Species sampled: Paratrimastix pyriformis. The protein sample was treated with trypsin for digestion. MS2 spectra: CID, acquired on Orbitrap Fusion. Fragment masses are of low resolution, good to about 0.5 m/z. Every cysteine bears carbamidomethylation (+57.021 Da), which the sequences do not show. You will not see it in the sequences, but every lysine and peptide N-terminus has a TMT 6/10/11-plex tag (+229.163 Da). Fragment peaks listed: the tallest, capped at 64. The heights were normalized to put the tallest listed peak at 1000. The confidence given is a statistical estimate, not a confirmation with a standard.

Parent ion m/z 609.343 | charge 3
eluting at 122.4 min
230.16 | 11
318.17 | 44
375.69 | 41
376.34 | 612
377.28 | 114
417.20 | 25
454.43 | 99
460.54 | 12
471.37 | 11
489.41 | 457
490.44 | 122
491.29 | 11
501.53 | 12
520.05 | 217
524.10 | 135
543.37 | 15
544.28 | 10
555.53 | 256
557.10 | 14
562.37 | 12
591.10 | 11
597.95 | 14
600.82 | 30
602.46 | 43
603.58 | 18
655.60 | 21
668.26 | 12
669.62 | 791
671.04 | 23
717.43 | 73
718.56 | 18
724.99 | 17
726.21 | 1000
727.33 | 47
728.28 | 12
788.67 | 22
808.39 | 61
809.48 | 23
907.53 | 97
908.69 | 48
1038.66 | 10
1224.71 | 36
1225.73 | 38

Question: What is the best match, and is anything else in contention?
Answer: YQSAEVMADLIK
Est. probability: 0.99
Alternative assignments: none found

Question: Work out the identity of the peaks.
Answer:
* 376.34 = y_1
* 377.28 = y_1 iso1
* 454.43 = b_6^2
* 489.41 = y_2
* 490.44 = y_2 iso1
* 520.05 = b_7^2
* 555.53 = b_8^2
* 600.82 = y_9-H2O^2
* 602.46 = y_3
* 603.58 = y_3 iso1
* 669.62 = b_10^2
* 726.21 = b_11^2
* 788.67 = y_5
* 808.39 = b_5
* 809.48 = b_5 iso1
* 907.53 = b_6
* 908.69 = b_6 iso1
* 1038.66 = b_7
* 1224.71 = b_9